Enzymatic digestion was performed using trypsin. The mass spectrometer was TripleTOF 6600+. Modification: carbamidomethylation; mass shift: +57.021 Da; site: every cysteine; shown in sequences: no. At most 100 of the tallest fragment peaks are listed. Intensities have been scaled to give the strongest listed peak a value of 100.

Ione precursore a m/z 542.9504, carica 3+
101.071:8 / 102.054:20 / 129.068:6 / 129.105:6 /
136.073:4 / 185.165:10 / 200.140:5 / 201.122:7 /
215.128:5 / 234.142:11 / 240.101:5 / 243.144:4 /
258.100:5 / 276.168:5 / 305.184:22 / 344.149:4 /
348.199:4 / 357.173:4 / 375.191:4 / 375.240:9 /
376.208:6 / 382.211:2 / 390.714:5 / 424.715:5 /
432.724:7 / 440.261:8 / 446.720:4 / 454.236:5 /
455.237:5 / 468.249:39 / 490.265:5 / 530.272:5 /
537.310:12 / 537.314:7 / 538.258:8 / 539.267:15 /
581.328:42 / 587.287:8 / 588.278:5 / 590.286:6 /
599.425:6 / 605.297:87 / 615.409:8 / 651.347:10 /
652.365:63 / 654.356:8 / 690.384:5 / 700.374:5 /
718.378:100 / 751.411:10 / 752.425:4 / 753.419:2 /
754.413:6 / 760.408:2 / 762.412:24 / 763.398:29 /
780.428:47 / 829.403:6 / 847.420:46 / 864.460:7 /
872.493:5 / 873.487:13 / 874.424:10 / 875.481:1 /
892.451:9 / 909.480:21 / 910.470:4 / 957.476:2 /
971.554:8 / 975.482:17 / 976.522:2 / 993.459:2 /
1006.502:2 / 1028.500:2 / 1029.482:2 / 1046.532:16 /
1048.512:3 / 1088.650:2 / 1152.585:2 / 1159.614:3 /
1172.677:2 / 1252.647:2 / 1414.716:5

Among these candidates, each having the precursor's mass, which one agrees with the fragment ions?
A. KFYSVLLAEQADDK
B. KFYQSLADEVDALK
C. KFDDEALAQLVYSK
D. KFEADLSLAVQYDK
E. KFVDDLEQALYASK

The peptide is KFVDDLEQALYASK (E). Per candidate, the matched b and y ions number 1 for A, 1 for B, 3 for C, 1 for D and 18 for E.

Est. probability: 0.99
Peak identities:
234.14	y2
305.18	y3
468.25	y4
581.33	y5
652.37	y6
780.43	y7
390.71	y7++
909.48	y8
455.24	y8++
276.17	b2
375.24	b3
490.27	b4
605.30	b5
718.38	b6
847.42	b7
975.48	b8
1046.53	b9
1159.61	b10
762.41	y7-H2O
763.40	y7-NH3
892.45	y8-NH3
446.72	y8-NH3++
587.29	b5-H2O
588.28	b5-NH3
700.37	b6-H2O
829.40	b7-H2O
957.48	b8-H2O
1028.50	b9-H2O
1029.48	b9-NH3
690.38	a6
101.07	immonium Q
102.05	immonium E
136.07	immonium Y